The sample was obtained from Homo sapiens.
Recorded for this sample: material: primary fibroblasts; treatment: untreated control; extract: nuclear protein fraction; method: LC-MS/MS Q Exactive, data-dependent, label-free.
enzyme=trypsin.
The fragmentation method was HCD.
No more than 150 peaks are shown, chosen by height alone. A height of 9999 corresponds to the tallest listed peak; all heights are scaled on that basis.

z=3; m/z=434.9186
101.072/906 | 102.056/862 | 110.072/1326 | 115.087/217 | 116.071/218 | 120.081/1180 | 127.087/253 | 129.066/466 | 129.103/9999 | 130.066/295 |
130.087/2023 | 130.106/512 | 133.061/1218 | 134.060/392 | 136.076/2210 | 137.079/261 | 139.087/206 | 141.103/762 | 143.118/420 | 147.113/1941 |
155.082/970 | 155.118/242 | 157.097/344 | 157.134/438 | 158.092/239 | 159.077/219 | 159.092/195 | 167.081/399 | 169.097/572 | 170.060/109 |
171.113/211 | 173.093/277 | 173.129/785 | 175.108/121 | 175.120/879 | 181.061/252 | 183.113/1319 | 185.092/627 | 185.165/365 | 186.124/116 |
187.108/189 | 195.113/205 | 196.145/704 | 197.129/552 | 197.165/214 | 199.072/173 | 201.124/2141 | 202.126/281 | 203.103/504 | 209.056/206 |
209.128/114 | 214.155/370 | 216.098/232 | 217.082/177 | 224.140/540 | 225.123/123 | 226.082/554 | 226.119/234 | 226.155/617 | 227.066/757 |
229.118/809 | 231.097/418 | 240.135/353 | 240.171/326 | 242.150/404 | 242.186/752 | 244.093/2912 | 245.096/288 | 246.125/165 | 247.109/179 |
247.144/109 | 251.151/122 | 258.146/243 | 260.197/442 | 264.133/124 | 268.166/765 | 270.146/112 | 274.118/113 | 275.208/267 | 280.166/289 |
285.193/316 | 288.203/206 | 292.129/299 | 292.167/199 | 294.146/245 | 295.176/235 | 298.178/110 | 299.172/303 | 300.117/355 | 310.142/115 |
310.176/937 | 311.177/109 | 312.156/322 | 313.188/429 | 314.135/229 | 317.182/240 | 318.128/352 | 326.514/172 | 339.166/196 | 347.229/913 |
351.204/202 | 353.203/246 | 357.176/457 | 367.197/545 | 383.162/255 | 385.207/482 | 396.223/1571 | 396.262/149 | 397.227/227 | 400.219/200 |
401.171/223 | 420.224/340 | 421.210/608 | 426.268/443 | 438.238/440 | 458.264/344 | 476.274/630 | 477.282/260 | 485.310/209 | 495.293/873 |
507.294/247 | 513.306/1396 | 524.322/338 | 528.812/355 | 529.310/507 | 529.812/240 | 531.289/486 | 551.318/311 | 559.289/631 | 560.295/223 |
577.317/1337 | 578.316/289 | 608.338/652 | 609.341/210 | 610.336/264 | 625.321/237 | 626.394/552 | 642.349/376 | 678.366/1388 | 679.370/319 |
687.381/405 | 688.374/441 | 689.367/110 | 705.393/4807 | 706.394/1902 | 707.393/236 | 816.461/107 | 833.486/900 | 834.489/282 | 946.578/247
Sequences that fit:
1. LN[+0.9840]QLKPGLQYK	confident
PTMs: deamidation on N2 | Calculated mass: 1301.7343 Da | Precursor error: -0.3 ppm | Explained intensity: 45% | Protein: Interleukin enhancer-binding factor 3 (ILF3, Q12906) | Protein positions: 409-419 | Taxon: Homo sapiens | Neutral mass: 1301.734 Da | Stretches of unproven order: none
Annotation:
m/z 129.10: y1-H2O
m/z 705.39: y6
m/z 136.08: imm Y
m/z 201.12: a2
m/z 130.09: y1-NH3
m/z 147.11: y1
m/z 706.39: y6 iso1
m/z 396.22: int. PGLQ
m/z 310.18: y2
m/z 101.07: imm Q
m/z 833.49: y7
m/z 229.12: b2
m/z 268.17: int. PGL
m/z 608.34: y5
m/z 559.29: int. PGLQY
m/z 421.21: y3-NH3
m/z 130.11: y1-H2O iso1
m/z 529.31: y9-NH3++
m/z 357.18: b3
m/z 688.37: y6-NH3
m/z 438.24: y3
m/z 420.22: y3-H2O
m/z 551.32: y4
m/z 299.17: int. GLQ
m/z 834.49: y7 iso1
m/z 202.13: a2 iso1
m/z 137.08: imm Y iso1
m/z 946.58: y8
m/z 353.20: y6++
m/z 529.81: y9-NH3++ iso1
m/z 707.39: y6 iso2
m/z 397.23: y10+++
m/z 560.30: int. PGLQY iso1
m/z 609.34: y5 iso1
m/z 292.17: y2-H2O
m/z 339.17: b3-H2O
m/z 396.26: int. LKPG
m/z 311.18: y2 iso1
m/z 816.46: y7-NH3